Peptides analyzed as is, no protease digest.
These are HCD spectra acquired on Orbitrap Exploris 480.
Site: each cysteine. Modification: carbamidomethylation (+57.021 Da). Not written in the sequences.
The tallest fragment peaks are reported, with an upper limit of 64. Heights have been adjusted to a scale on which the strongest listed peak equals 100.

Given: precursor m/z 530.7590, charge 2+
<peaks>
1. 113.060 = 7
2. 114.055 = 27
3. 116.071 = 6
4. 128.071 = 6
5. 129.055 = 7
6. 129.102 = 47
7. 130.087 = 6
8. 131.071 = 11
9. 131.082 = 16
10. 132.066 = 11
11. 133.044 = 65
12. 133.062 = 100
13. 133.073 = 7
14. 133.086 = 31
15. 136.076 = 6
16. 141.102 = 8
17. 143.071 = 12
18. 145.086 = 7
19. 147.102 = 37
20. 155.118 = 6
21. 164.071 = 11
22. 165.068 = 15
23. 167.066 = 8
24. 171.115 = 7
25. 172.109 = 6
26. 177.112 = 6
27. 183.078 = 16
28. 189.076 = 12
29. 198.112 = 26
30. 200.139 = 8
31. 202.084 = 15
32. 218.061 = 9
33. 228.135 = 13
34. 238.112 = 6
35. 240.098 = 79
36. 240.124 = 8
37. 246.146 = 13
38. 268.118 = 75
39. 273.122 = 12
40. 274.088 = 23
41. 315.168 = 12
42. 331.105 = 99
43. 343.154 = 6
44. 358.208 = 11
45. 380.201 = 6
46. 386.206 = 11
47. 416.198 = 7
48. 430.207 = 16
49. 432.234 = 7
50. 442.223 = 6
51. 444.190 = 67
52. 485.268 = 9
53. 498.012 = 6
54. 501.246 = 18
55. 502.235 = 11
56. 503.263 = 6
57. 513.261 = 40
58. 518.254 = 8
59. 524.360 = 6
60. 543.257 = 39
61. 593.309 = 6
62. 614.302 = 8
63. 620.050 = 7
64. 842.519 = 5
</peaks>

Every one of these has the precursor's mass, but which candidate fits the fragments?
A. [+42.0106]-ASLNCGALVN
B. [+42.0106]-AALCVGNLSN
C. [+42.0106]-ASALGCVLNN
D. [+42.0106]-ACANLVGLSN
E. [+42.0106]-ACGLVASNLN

The answer is E.

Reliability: high, 99%
Matched peaks: b1 = 114.06, imm(C(cam)) = 133.04, y1 = 133.06, y2-H2O = 228.14, y2 = 246.15, b2 = 274.09, internal-SNL = 315.17, b3 = 331.11, internal-ASNL = 386.21, a4 = 416.20, b4 = 444.19, y5 = 518.25, b5 = 543.26, b6 = 614.30